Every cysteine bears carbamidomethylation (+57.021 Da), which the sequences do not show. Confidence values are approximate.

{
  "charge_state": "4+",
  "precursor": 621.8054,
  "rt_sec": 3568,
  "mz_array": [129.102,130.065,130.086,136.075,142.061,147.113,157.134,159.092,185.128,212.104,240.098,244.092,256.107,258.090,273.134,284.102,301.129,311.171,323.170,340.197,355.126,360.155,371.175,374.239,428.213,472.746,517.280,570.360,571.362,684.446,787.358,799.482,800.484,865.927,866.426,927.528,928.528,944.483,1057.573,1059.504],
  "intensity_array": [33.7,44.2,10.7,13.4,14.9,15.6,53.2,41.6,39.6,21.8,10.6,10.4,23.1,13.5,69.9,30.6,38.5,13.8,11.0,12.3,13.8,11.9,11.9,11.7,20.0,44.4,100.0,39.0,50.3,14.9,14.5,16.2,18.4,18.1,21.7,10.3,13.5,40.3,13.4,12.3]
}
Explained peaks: 147.11 is y1; 517.28 is y4; 944.48 is y8; 472.75 is y8^2+; 1059.50 is y9; 865.93 is y15^2+; 301.13 is b2; 129.10 is y1-H2O; 130.09 is y1-NH3; 284.10 is b2-NH3; 273.13 is a2; 157.13 is AL-CO internal; 185.13 is AL internal; 212.10 is NP internal; 244.09 is DQ internal; 258.09 is PC internal; 340.20 is PNK internal; 360.16 is PFD internal; 371.18 is PCL internal; 428.21 is DQAL internal; 159.09 is immonium W; 866.43 is y15^2+ isotope
Match: NWNPNKPFDQALDPSKDPCLK
Certainty: probable, 90%
Formula: C110H166N30O34S
Monoisotopic mass: 2483.1903 Da
Precursor mass error: +0.9 ppm
Bonds covered: 6 of 20
From protein: Testican-1 (SPOCK1, Q08629)
Organism: Homo sapiens
Residues whose order the peaks leave open: N1-W2, N3-K6, P7-L12, P14-D17, P18-L20

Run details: Biological source: Homo sapiens. Conditions of this sample: material: cerebrospinal fluid; method: label-free nanoLC-MS/MS, Q Exactive DDA Top12. Method used for fragmentation: HCD.